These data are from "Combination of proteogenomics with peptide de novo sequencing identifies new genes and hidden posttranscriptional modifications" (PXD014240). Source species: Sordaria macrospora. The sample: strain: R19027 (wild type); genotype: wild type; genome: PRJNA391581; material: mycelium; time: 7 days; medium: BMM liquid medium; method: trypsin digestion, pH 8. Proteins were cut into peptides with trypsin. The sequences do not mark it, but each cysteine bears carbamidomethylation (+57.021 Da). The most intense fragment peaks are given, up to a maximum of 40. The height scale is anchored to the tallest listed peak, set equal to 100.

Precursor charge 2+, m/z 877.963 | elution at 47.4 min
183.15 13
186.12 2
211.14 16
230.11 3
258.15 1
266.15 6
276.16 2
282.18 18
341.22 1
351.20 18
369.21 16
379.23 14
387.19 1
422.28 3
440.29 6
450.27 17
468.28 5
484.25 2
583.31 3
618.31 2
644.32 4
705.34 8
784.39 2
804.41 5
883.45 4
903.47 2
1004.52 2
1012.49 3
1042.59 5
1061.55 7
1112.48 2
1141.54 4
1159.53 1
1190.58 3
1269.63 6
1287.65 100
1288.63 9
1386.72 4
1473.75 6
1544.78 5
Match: PLASVPEGTVVSNVEEK
ID confidence: 99%
Explained intensity: 82%
Backbone bonds with an ion: 12 of 16
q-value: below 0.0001
From protein: 60S ribosomal protein L2 (SMACR_08848, A0A8S8ZX45)
Protein positions: 103-119
Organism: Sordaria macrospora
Measured neutral mass: 1753.911 Da
Cleavage: one end was not made by the enzyme
Labelled peaks: a2 (183.15), b2 (211.14), y2-H2O (258.15), y2 (276.16), b3 (282.18), a4 (341.22), b4-H2O (351.20), b4 (369.21), y3-H2O (387.19), a5 (440.29), b5-H2O (450.27), b5 (468.28), int PEGTVV (583.31), y5 (618.31), y12 2+ (644.32), y6 (705.34), y7 (804.41), y8 (903.47), y9 (1004.52), y10 (1061.55), y11 (1190.58), y12-H2O (1269.63), y12 (1287.65), y13 (1386.72), y14 (1473.75), y15 (1544.78)